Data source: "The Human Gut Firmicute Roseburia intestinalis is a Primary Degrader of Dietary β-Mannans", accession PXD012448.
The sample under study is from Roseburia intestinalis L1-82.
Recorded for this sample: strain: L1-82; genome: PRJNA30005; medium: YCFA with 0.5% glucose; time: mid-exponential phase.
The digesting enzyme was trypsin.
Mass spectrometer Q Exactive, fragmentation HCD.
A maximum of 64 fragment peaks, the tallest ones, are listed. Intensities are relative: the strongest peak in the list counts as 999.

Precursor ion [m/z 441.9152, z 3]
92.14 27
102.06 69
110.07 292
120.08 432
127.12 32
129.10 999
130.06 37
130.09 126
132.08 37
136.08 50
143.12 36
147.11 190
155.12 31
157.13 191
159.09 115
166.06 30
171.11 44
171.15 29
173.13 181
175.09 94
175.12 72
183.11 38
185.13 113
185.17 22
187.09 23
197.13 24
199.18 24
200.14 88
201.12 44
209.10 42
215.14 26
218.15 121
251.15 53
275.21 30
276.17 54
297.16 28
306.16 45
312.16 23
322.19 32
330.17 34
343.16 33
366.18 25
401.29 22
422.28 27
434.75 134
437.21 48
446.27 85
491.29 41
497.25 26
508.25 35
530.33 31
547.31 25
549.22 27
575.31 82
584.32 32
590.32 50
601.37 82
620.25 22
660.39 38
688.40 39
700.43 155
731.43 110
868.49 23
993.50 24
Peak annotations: y1 (147.11), y2 (218.15), y5 (547.31), y6 (660.39), y7 (731.43), y8 (868.49), y8^2 (434.75), y9^2 (491.29), y11^2 (584.32), b3 (343.16), b5^2 (297.16), b9 (993.50), b9^2 (497.25), y1-NH3 (130.09), y2-NH3 (201.12), y6-NH3^2 (322.19), y11-H2O^2 (575.31), a1 (129.10), a2 (200.14), internal-AL-CO (157.13), internal-AL (185.13), internal-HA (209.10), internal-IH (251.15), internal-LSE-H2O (312.16), internal-LSE (330.17), internal-DIH (366.18), internal-ADIH (437.21), E immonium (102.06), H immonium (110.07)
Top hit: (cam)-VADIHALSEIAK, probability 70%
Measured neutral mass: 1322.724 Da